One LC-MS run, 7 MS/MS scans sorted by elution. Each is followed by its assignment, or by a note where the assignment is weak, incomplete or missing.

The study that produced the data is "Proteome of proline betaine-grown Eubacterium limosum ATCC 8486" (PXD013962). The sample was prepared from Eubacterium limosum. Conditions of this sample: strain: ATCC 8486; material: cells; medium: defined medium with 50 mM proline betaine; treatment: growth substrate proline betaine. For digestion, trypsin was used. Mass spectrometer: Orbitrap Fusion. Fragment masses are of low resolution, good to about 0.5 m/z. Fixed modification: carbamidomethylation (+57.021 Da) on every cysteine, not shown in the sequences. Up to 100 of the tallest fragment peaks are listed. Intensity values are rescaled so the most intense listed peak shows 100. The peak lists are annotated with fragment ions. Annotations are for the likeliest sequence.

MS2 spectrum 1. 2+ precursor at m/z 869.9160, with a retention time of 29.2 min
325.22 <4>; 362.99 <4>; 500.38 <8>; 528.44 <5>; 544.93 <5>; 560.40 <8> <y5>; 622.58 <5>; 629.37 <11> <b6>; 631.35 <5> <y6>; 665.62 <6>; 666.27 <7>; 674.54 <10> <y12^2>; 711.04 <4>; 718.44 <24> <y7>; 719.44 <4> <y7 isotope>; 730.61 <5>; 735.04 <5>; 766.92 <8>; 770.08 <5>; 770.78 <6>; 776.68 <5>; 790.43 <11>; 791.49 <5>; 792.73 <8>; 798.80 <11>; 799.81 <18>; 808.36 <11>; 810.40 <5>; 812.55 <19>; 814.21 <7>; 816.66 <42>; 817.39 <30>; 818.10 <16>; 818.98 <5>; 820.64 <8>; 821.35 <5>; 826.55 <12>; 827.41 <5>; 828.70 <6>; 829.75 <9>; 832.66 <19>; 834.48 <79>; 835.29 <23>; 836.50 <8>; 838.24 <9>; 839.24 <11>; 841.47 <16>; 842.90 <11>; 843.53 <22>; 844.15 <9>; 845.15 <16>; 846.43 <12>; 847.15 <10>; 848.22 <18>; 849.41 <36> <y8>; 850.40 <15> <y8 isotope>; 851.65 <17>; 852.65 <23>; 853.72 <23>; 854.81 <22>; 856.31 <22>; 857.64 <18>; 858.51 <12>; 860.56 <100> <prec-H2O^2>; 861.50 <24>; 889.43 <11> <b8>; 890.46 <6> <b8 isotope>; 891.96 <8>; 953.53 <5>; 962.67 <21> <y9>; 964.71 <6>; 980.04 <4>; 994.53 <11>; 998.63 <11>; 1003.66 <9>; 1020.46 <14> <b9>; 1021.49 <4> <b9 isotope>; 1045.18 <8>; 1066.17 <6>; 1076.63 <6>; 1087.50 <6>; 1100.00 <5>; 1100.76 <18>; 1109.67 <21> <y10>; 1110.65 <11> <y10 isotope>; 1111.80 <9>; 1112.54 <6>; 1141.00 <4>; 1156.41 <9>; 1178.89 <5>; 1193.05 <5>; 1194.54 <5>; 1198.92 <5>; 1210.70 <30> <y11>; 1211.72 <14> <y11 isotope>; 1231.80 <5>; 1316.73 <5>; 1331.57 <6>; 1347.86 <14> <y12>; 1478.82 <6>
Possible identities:
1. GMMAHTFLMSANAISR as its M+1 isotope (confidence 99%)
Formula: C73H120N22O21S3
Intensity explained: 28%

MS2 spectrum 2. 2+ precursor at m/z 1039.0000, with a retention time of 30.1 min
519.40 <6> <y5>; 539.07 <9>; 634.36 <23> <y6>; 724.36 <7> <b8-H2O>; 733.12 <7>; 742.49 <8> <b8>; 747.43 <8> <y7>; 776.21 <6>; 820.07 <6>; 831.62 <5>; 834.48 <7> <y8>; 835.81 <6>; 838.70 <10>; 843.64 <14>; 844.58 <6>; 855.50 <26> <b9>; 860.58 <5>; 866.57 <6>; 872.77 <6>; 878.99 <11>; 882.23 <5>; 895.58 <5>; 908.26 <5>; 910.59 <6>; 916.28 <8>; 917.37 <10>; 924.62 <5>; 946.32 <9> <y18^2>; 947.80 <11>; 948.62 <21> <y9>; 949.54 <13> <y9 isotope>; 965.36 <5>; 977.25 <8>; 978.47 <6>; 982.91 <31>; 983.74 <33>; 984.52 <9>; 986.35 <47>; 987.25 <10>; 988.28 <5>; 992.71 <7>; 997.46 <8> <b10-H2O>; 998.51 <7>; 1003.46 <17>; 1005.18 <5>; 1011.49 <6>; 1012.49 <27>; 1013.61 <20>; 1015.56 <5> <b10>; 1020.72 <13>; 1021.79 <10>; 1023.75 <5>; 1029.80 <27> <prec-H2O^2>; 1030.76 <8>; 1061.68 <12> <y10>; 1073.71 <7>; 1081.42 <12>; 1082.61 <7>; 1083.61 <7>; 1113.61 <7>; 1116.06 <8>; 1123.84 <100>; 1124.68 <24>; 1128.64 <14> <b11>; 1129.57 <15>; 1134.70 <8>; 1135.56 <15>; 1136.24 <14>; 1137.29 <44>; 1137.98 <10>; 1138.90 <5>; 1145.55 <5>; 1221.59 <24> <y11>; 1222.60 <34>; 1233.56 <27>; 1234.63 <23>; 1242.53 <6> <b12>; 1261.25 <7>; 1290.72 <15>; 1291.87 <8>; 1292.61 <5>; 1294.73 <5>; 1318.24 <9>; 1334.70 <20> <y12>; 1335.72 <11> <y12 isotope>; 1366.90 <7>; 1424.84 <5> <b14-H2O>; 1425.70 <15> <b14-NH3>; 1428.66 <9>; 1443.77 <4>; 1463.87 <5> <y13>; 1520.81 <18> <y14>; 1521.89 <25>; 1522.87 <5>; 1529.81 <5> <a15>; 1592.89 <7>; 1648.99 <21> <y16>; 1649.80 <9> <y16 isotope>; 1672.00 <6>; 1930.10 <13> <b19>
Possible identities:
1. GQELGAGEICINSIDTDGVK as its M+1 isotope (confidence 99%)
Formula: C85H142N24O34S
Intensity explained: 27%
Protein match: Imidazole glycerol phosphate synthase subunit HisF (hisF, A0ABT5US63)

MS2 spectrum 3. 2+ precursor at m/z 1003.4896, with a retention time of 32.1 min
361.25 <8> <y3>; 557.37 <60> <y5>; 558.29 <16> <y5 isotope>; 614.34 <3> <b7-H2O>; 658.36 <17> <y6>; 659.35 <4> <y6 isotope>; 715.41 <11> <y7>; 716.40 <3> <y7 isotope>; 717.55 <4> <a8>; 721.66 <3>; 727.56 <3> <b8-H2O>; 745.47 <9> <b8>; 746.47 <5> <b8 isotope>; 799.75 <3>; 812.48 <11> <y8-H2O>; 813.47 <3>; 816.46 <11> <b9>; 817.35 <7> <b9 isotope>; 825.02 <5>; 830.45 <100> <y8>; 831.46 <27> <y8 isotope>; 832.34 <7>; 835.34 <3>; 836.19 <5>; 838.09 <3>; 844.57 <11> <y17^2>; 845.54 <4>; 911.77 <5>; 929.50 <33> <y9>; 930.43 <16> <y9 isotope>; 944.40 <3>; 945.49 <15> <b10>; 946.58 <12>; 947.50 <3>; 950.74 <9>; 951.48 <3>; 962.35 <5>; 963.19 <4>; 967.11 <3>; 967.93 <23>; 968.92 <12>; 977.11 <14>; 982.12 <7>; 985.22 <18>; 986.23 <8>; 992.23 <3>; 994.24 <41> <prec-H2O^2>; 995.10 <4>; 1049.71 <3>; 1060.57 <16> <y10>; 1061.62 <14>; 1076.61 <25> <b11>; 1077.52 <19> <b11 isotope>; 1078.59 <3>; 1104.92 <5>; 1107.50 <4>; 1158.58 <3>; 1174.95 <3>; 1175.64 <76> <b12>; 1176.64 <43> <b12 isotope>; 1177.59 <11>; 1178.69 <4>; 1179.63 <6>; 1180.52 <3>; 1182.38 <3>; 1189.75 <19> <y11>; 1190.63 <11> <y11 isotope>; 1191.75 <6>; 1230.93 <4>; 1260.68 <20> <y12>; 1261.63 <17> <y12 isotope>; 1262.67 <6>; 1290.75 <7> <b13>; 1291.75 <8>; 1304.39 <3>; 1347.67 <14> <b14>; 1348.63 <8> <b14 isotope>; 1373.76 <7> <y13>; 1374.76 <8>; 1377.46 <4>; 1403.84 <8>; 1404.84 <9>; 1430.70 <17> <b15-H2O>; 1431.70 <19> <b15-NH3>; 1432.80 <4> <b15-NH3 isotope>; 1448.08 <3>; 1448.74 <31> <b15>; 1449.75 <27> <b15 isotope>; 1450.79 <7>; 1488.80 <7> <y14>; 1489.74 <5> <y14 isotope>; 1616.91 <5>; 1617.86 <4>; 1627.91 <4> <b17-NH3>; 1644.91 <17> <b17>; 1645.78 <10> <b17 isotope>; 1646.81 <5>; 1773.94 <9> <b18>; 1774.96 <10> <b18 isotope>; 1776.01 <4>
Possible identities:
1. AFVAGADIAEMVN[+0.9840]GTPVEGR as its M+1 isotope (confidence 90%)
Formula: C86H137N23O30S
Intensity explained: 73%

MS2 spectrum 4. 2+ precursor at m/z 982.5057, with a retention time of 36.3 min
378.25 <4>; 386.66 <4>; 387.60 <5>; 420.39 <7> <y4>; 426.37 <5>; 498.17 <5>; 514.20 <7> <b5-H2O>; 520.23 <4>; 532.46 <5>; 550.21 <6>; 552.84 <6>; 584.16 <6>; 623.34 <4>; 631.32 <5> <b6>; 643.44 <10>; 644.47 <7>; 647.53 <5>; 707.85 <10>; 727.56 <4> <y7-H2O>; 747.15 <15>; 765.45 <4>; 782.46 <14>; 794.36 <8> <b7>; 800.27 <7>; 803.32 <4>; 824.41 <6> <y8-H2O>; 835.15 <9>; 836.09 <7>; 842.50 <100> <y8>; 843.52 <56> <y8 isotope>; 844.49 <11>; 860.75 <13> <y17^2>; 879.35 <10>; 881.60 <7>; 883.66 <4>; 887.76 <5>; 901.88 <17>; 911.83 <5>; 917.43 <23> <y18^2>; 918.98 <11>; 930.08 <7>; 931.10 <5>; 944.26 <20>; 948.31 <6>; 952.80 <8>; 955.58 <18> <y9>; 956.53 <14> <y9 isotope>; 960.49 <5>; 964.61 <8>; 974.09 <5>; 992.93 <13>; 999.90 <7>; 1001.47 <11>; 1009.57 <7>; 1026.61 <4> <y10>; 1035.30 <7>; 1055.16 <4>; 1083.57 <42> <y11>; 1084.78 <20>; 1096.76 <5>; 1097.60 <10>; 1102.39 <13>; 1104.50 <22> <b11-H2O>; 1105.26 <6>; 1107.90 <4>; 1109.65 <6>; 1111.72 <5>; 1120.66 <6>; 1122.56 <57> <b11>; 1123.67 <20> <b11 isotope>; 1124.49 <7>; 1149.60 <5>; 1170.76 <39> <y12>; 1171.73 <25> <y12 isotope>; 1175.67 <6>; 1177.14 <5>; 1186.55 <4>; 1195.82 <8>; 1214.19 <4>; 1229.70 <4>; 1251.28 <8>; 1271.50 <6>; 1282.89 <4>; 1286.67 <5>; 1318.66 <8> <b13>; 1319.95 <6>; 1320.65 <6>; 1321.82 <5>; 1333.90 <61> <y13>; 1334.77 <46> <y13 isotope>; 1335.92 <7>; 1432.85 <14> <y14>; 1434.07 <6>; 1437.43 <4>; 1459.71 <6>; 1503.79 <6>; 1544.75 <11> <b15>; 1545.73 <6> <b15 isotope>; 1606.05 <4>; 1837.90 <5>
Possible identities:
1. MLN[+0.9840]GDVYSGAIPVLLSEGK (confidence 85%)
Formula: C87H142N20O29S
Intensity explained: 54%
Protein match: Endolytic murein transglycosylase (mltG, A0AAC9W284)

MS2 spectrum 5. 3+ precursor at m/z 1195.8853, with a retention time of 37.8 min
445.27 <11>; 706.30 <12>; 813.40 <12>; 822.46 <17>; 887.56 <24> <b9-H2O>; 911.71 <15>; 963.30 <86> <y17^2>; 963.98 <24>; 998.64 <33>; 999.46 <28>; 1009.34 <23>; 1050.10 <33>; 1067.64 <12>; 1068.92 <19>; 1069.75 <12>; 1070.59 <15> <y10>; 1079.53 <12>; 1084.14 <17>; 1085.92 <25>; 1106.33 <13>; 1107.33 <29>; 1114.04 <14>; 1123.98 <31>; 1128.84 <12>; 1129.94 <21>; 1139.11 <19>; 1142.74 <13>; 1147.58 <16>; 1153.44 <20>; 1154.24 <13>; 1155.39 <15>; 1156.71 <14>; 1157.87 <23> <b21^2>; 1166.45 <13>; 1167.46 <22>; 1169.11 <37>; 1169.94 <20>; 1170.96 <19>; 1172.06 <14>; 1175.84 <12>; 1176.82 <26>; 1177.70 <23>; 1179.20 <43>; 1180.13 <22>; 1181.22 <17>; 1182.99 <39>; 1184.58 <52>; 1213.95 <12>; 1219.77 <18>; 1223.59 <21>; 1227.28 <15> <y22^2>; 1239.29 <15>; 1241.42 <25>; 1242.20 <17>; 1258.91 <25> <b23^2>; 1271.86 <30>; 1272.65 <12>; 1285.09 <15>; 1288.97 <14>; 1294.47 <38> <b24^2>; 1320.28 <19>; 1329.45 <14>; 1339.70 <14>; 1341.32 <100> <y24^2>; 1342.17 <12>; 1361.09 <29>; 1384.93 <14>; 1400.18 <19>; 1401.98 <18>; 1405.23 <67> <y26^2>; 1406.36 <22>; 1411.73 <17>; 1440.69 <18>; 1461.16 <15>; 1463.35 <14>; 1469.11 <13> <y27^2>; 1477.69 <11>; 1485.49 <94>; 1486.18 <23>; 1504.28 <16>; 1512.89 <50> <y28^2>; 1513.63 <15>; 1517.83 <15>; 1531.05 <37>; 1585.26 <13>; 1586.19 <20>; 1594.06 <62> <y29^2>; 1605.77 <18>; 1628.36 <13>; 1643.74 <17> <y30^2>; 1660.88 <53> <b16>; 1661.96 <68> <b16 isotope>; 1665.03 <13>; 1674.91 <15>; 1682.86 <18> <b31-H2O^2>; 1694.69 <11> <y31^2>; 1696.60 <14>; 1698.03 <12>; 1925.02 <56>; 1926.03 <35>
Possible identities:
1. VVTVYSQGAPMAGHYVPYFDMSDASFGMMLQ[+0.9840]GK (confidence 45%)
2. VVTVYSQGAPMAGHYVPYFDMSDASFGMMLQGK as its M+1 isotope (confidence 25%)
3. VVTVYSQ[+0.9840]GAPMAGHYVPYFDMSDASFGMMLQGK (confidence 15%)

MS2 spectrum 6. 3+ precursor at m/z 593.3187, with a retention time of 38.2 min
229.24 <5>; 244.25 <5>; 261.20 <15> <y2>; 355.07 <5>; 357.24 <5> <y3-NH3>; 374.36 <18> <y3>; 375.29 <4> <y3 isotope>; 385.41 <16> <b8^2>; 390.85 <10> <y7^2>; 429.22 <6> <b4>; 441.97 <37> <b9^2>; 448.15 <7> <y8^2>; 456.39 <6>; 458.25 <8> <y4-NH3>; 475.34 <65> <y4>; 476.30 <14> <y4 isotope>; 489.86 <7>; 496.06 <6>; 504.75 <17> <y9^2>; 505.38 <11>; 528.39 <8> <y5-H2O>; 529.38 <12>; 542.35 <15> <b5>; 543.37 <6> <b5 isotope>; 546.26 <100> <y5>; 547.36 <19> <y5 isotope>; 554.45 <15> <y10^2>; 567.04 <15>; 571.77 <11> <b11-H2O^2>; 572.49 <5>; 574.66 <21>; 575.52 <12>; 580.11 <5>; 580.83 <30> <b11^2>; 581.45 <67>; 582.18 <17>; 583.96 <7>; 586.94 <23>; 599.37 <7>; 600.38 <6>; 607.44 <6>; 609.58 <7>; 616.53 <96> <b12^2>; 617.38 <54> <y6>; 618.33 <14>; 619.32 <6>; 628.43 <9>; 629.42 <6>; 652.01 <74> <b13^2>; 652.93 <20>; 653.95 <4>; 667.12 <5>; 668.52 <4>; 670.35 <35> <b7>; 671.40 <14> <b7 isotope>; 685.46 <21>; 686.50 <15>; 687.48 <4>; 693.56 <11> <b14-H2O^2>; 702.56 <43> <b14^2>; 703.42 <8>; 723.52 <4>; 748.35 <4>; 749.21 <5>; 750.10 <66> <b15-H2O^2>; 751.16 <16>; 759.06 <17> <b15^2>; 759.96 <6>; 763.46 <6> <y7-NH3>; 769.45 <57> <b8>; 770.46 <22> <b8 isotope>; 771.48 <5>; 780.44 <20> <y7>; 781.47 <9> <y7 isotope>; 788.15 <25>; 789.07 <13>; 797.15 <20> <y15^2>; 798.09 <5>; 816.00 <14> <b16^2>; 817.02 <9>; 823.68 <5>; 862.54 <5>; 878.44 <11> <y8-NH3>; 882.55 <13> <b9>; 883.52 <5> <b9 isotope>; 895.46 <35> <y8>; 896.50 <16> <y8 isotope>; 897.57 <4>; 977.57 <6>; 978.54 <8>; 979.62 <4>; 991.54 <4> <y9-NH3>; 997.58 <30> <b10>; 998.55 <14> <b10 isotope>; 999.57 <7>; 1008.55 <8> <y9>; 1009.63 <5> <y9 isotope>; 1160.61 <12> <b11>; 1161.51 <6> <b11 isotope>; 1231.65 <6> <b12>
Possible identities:
1. LADELGAVLDYAATLNK as its M+1 isotope (confidence 99%)
Formula: C79H129N19O27
Intensity explained: 70%
Protein match: Aspartyl/glutamyl-tRNA(Asn/Gln) amidotransferase subunit C (gatC, A0A0U3G1G9)

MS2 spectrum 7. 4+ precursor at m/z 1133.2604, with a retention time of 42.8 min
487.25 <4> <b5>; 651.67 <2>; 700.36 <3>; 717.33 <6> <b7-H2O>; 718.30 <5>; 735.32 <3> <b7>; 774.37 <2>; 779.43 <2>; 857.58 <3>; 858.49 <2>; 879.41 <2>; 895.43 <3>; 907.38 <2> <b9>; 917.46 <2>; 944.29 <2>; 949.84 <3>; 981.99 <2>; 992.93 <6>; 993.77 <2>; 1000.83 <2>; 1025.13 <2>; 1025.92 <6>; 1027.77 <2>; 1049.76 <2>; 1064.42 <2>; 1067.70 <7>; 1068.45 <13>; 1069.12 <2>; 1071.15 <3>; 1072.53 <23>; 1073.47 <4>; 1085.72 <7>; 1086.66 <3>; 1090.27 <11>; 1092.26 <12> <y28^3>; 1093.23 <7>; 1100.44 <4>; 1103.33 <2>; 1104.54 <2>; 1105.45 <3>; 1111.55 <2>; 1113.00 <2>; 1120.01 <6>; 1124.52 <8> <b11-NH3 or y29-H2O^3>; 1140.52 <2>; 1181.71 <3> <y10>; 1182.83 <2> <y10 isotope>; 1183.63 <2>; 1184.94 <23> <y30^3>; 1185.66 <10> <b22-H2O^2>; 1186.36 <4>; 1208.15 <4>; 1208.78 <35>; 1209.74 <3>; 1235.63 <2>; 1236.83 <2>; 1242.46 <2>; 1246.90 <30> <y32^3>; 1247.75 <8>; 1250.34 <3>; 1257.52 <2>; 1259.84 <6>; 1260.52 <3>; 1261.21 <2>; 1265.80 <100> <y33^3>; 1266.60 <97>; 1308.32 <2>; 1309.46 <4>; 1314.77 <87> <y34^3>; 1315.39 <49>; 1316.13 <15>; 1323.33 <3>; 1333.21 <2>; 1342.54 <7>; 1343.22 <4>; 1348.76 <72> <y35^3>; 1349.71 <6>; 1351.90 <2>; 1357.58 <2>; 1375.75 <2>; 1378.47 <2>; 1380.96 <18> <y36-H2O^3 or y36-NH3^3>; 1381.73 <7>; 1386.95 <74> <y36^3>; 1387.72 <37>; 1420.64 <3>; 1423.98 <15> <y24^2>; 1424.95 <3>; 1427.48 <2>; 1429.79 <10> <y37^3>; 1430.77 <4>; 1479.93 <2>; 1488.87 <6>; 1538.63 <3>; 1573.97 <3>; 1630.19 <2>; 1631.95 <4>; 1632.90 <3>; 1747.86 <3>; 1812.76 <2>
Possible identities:
1. DGAQDTFGDAYDQAVEYGENLKEQLQDMTDSVTDKVNQYK as its M+1 isotope (confidence 65%)
2. DGAQDTFGDAYDQAVEYGEN[+0.9840]LKEQLQDMTDSVTDKVNQYK (confidence 10%)